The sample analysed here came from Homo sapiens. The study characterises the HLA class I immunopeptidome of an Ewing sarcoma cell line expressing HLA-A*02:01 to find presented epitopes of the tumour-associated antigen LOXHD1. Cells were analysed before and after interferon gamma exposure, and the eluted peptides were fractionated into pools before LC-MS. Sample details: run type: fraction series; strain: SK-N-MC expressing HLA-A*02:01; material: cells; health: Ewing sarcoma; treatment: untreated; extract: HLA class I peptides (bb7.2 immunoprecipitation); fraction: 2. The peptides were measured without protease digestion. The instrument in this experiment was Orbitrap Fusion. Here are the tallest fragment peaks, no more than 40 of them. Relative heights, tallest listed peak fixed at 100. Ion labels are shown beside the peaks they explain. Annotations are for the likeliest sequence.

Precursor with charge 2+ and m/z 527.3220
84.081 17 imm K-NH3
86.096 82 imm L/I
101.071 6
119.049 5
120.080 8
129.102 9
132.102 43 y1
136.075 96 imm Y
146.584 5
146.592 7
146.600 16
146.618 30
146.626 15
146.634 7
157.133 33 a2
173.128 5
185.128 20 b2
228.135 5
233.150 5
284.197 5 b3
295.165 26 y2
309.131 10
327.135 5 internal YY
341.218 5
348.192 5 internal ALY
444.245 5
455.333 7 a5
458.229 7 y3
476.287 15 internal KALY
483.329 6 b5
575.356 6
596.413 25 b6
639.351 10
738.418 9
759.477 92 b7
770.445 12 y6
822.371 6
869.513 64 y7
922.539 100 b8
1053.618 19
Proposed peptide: AIVKALYYL (99%)
Elemental formula: C53H84N10O12
Theoretical neutral mass: 1052.6270 Da
Mass error: +2.3 ppm
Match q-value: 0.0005
Protein: Dual specificity mitogen-activated protein kinase kinase 7 (MAP2K7, O14733)
Location: 225-233
Protein's organism: Homo sapiens
Observed mass: 1052.629 Da
Order not shown by the fragments: A1-I2, K4-A5